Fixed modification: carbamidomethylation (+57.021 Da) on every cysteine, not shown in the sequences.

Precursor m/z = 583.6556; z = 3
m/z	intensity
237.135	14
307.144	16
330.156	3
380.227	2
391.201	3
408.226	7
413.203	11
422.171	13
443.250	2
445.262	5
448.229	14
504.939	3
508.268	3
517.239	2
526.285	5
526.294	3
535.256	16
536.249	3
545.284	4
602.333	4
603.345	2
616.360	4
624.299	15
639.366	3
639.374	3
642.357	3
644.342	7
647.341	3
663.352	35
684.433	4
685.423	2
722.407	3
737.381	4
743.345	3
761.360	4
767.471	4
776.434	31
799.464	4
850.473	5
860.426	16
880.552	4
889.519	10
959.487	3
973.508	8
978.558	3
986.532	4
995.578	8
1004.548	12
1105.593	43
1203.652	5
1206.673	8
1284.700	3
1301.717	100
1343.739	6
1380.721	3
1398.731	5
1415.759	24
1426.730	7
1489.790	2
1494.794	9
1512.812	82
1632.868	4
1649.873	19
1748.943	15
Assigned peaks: 237.135 -> b2, 307.144 -> y2, 408.226 -> internal PNPV, 413.203 -> internal PVTD, 422.171 -> y3, 443.250 -> internal TDIL, 445.262 -> y7++, 448.229 -> b4, 504.939 -> y13+++, 517.239 -> y4-H2O, 526.285 -> internal PVTDI, 535.256 -> y4, 545.284 -> b5, 624.299 -> internal PNPVTD, 639.374 -> internal PVTDIL, 642.357 -> y11-H2O++, 663.352 -> y5, 776.434 -> y6, 860.426 -> b8, 889.519 -> y7, 973.508 -> b9, 986.532 -> y8-H2O, 1004.548 -> y8, 1105.593 -> y9, 1284.700 -> y11-NH3, 1301.717 -> y11, 1398.731 -> y12-NH3, 1415.759 -> y12, 1494.794 -> y13-H2O, 1512.812 -> y13, 1649.873 -> y14, 1748.943 -> parent
Peptide call: VHPNPVTDILKIDCK [near certain]
Matched intensity: 81%
Bonds covered: 13 of 14
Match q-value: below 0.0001
From protein: T9SS C-terminal target domain-containing protein (D1632_11970, A0A3M7L6I6)
Residues: 371-385

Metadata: In terms of species, the sample is from Chryseobacterium nematophagum. Sample conditions: material: culture supernatant (secreted proteins); genotype: wild type; time: overnight culture; extract: TCA precipitation. The proteins were cleaved with trypsin. The data come from timsTOF HT.